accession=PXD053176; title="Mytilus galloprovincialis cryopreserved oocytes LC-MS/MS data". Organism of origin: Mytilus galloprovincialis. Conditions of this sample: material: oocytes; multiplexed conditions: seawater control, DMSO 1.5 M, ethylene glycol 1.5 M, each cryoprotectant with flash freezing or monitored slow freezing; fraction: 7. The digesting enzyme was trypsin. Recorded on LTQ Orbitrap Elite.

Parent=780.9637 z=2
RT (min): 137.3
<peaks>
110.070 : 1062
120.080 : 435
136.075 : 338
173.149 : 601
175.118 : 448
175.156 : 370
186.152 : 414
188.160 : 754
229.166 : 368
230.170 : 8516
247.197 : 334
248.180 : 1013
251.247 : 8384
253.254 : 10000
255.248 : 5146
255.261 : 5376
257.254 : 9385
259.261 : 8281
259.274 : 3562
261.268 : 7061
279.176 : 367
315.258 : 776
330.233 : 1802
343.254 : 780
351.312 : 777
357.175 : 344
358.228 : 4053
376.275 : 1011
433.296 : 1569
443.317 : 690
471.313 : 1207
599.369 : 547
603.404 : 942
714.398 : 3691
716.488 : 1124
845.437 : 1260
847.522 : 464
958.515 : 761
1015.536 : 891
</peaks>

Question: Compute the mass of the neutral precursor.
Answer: 1559.913 Da, calculated as (m/z − 1.00728) × 2.

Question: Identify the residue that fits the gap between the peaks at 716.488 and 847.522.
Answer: Observed 131.034, residue mass 131.040, matched to methionine (M).

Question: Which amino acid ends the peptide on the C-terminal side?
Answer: K, lysine.

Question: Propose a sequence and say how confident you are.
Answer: [TMT6plex]-QIQDMLGIGK[TMT6plex], very high, 99%

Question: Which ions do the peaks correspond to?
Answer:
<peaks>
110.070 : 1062 ?
120.080 : 435 ?
136.075 : 338 ?
173.149 : 601 ?
175.118 : 448 ?
175.156 : 370 ?
186.152 : 414 ?
188.160 : 754 ?
229.166 : 368 ?
230.170 : 8516 intact tag
247.197 : 334 ?
248.180 : 1013 ?
251.247 : 8384 ?
253.254 : 10000 ?
255.248 : 5146 ?
255.261 : 5376 ?
257.254 : 9385 ?
259.261 : 8281 ?
259.274 : 3562 ?
261.268 : 7061 ?
279.176 : 367 ?
315.258 : 776 ?
330.233 : 1802 a1
343.254 : 780 ?
351.312 : 777 ?
357.175 : 344 IQD internal
358.228 : 4053 b1
376.275 : 1011 y1
433.296 : 1569 y2
443.317 : 690 a2
471.313 : 1207 b2
599.369 : 547 b3
603.404 : 942 y4
714.398 : 3691 b4
716.488 : 1124 y5
845.437 : 1260 b5
847.522 : 464 y6
958.515 : 761 b6
1015.536 : 891 b7
</peaks>

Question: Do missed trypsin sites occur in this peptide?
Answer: No, none.

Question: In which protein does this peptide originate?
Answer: Protein transport protein SEC23 (MGAL_10B000911, A0A8B6BZ28), residues 199 to 208.

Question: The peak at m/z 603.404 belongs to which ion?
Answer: The signal at m/z 603.404 corresponds to y4, namely the last 4 residues (GIGK), charge 1+.

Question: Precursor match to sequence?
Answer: theoretical_mz=780.9628; error=+1.1 ppm.